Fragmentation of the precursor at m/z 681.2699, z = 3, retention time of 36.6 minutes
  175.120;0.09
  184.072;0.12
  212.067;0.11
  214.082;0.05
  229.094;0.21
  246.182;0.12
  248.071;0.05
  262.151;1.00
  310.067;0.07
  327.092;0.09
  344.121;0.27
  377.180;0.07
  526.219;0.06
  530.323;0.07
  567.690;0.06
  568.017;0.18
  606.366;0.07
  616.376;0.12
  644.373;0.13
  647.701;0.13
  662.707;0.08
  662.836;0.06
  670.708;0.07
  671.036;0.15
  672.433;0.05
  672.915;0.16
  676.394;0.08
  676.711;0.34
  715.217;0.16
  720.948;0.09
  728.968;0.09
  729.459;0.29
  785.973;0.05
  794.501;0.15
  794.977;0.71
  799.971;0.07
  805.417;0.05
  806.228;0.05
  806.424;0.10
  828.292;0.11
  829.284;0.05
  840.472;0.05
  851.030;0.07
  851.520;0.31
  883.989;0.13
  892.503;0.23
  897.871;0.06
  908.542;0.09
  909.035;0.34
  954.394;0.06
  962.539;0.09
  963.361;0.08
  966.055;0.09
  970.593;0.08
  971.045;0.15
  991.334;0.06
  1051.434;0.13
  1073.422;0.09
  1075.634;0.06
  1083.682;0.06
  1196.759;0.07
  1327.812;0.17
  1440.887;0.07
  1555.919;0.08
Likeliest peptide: SC[Carbamidomethyl]GLC[Carbamidomethyl]DLYPC[Carbamidomethyl]C[Carbamidomethyl]LC[Carbamidomethyl]DVK with a sodium ion in place of a proton (+21.982 Da); the site is not settled
Confidence: 0.40
Close rivals: something unlisted 0.60
Precursor neutral mass: 2040.788 Da
Interpreted peaks:
- y2 +VK, 246.182
- y7, 954.394
- y8 +P, 1051.434
- y8 2+, 526.219
- y14 2+, 897.871
- b2 +SC[Carbamidomethyl], 248.071
- b6, 715.217
- b7 +L, 828.292

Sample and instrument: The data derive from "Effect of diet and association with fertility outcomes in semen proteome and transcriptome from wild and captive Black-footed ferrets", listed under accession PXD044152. The specimen is from Mustela nigripes. Sample details: material: semen (pooled by diet group); method: C18 nanoLC 60 min, Orbitrap Exploris 480, data-dependent acquisition. Proteins were subjected to digestion with trypsin.